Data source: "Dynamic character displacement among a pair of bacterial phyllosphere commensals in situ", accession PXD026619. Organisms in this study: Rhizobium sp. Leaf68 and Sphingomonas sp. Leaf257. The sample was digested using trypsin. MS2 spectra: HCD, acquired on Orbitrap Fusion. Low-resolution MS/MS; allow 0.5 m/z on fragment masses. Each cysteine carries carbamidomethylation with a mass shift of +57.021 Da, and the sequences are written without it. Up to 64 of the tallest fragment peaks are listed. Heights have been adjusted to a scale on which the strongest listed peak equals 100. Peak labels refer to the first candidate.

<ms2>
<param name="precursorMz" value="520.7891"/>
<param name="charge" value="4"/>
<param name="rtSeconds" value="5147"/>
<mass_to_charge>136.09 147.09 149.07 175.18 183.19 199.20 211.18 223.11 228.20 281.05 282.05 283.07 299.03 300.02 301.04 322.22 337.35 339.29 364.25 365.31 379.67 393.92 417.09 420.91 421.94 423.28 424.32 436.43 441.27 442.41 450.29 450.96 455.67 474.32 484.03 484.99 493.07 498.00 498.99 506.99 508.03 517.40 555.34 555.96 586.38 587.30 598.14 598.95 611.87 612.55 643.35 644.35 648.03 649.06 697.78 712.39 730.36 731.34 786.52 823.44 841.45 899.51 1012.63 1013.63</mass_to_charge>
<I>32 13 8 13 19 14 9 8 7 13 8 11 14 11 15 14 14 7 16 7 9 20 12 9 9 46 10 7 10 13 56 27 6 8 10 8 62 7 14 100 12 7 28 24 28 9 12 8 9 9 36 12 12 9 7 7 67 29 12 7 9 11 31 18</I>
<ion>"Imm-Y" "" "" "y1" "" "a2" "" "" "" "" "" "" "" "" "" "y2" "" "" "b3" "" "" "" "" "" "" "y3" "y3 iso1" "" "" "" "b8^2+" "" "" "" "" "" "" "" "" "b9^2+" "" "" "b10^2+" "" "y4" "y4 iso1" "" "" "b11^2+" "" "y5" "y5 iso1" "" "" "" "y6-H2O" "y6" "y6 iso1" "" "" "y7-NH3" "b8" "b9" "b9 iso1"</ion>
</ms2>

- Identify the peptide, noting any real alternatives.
  ILHILDHGLPLQSGYTFR (99%)

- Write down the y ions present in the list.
  y1, y2, y3, y4, y5 and y6.

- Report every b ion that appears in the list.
  b3, b8, b9, b10 and b11.